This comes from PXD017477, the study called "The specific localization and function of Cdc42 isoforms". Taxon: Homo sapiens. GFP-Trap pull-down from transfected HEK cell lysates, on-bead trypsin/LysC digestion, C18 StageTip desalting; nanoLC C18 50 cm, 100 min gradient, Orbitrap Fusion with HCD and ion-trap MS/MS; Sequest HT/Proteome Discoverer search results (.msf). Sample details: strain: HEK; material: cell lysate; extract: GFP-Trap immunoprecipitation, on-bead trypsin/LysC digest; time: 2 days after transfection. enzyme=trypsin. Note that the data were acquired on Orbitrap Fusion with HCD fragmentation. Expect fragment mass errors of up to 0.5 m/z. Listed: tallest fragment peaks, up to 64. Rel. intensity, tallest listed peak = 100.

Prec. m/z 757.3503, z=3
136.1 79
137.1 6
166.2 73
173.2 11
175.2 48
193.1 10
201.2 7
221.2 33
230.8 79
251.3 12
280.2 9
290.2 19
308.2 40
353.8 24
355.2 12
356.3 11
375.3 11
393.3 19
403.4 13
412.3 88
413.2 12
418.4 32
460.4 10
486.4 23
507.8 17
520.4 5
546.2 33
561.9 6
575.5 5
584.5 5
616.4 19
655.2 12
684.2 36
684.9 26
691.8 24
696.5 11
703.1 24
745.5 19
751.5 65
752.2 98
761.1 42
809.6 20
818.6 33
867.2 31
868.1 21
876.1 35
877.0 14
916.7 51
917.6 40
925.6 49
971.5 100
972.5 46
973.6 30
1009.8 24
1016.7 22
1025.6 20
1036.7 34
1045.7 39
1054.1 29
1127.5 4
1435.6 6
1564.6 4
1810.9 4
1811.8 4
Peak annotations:
- 136.1: imm(Y)
- 166.2: y2++
- 175.2: y1
- 193.1: a2
- 221.2: b2
- 230.8: y3++
- 280.2: a3
- 290.2: b3-H2O
- 308.2: b3
- 353.8: y5++
- 375.3: y9+++
- 393.3: a4
- 403.4: b4-H2O
- 418.4: y6++
- 460.4: y3
- 507.8: y12+++
- 520.4: b5
- 546.2: y13+++
- 561.9: y9++
- 575.5: y4
- 584.5: y14+++
- 655.2: y16+++
- 684.2: y17+++
- 696.5: y11++
- 703.1: y18+++
- 751.5: prec-H2O+++
- 761.1: y12++
- 809.6: y13-H2O++
- 818.6: y13++
- 876.1: y14++
- 925.6: y15++
- 1016.7: y17-H2O++
- 1025.6: y17++
- 1054.1: y18++
- 1435.6: b13
- 1564.6: b14
- 1810.9: b16
- 1811.8: b16 13C
What it could be:
  YGSIVDDERLSAEEMDERR | very strong, 99%
Modified residues: none
Monoisotopic mass: 2269.0281 Da
Intensity explained: 55%
Bonds covered: 15 of 18
Protein: Ras GTPase-activating-like protein IQGAP2 (IQGAP2, Q13576)
Location: 14-32
Species: Homo sapiens
Order not fixed by the main ion series: R9-L10, S11-E13